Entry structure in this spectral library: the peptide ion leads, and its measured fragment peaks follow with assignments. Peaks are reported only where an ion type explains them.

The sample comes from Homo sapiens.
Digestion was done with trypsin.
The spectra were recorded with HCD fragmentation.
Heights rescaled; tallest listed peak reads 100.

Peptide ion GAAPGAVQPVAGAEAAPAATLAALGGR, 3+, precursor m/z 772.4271
997.581   100.0 y11
524.284   37.2 b7
652.345   24.9 b8
499.293   24.0 y11^2
544.322   20.6 y6
1318.686   20.5 b16
453.246   20.4 internal PGAVQ
240.135   17.5 internal AAP
758.452   17.4 y8
848.464   15.9 b10
129.066   14.9 b2
200.103   14.1 b3
102.056   12.9 Imm-E
829.489   12.7 y9
900.526   12.3 y10
242.149   11.7 internal ALG
473.283   11.3 y5
525.271   11.2 internal PVAGAE
402.247   10.5 y4
226.119   10.0 internal APG
258.109   9.5 internal GAE
919.499   9.3 b11
657.409   8.4 y7
1139.659   8.3 y13
1068.621   8.0 y12
101.072   5.9 a2
325.187   5.5 internal VQP
Estimated probability: 0.98